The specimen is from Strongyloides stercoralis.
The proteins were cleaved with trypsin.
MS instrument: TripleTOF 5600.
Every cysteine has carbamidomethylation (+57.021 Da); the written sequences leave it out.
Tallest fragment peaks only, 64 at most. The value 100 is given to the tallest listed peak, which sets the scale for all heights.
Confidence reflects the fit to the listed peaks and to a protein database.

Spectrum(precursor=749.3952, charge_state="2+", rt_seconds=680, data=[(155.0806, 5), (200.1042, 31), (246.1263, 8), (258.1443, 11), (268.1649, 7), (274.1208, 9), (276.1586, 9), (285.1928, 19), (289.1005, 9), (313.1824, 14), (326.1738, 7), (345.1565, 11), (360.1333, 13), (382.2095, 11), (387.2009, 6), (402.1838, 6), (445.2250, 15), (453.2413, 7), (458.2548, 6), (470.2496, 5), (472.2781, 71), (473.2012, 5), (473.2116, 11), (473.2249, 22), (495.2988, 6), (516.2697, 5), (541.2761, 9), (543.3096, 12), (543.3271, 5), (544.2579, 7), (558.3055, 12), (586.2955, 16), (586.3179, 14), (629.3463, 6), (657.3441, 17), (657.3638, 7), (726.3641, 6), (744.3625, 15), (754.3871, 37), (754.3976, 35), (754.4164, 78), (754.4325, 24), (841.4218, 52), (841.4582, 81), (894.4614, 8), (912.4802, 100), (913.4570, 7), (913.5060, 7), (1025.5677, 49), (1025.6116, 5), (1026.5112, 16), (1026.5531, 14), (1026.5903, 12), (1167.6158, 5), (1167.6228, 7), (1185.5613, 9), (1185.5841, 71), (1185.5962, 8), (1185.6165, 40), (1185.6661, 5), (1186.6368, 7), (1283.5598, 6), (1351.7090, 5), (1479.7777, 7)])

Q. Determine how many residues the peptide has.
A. 15 residues in total.

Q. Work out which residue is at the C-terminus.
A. The residue is lysine (K).

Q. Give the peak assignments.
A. 276.1586 -> y2, 472.2781 -> y4, 543.3096 -> y5, 657.3638 -> y6, 754.4164 -> y7, 841.4582 -> y8, 912.4802 -> y9, 1025.5677 -> y10, 1185.5962 -> y11, 200.1042 -> b3, 313.1824 -> b4, 473.2116 -> b5, 586.2955 -> b6, 657.3441 -> b7, 744.3625 -> b8, 841.4218 -> b9, 1026.5112 -> b11, 258.1443 -> y2-H2O, 894.4614 -> y9-H2O, 1351.7090 -> y13-H2O, 726.3641 -> b8-H2O, 285.1928 -> a4, 445.2250 -> a5, 558.3055 -> a6, 629.3463 -> a7, 246.1263 -> IC-CO internal, 268.1649 -> APV internal, 274.1208 -> IC internal, 326.1738 -> PVE internal, 382.2095 -> NAPV internal

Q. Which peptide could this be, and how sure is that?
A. GAAICLASPNAPVEK
Reliability: 99%